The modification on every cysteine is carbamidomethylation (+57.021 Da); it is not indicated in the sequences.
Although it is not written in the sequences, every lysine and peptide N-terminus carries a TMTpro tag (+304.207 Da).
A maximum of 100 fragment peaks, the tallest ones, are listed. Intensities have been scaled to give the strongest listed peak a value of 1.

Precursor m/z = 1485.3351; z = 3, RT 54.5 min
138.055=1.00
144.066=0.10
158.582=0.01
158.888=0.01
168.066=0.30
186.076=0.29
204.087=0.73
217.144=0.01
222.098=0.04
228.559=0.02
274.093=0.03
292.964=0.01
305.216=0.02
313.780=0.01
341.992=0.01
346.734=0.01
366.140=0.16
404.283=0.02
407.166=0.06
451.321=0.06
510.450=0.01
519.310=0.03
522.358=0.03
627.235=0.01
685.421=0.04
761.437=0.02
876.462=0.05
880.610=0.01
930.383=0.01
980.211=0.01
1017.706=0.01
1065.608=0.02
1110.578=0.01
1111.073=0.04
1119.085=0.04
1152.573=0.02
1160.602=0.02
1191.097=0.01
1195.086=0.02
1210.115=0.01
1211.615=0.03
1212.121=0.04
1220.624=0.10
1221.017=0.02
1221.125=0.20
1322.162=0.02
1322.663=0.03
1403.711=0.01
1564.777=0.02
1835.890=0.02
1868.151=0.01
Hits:
1. VDLEDFENNTAYAK carrying about 2216 Da of N-glycan of unsettled composition, taking the precursor as the M+1 isotope peak [strong, 90%]
Neutral mass: 4452.983 Da
Fragment assignments:
m/z 138.055: HexNAc fragment
m/z 144.066: HexNAc fragment
m/z 168.066: HexNAc-2H2O
m/z 186.076: HexNAc-H2O
m/z 204.087: HexNAc
m/z 305.216: tag ion
m/z 366.140: HexHexNAc
m/z 404.283: b1
m/z 451.321: y1
m/z 519.310: b2
m/z 522.358: y2
m/z 685.421: y3
m/z 761.437: b4
m/z 876.462: b5
m/z 1119.085: Y0++
m/z 1152.573: b7
m/z 1220.624: Y1++
m/z 1221.125: Y1++ iso1
m/z 1322.162: Y2++
m/z 1322.663: Y2++ iso1

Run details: This sample is of Homo sapiens origin. Experimental condition: material: aortic valve leaflet; extract: guanidine HCl extract, glycopeptide enriched (HILIC-Z); multiplexed groups: control valve, noncalcified and calcified regions of diseased valve, pooled reference. The protein sample was treated with trypsin for digestion. Fragmentation by HCD; spectra measured on Orbitrap Ascend.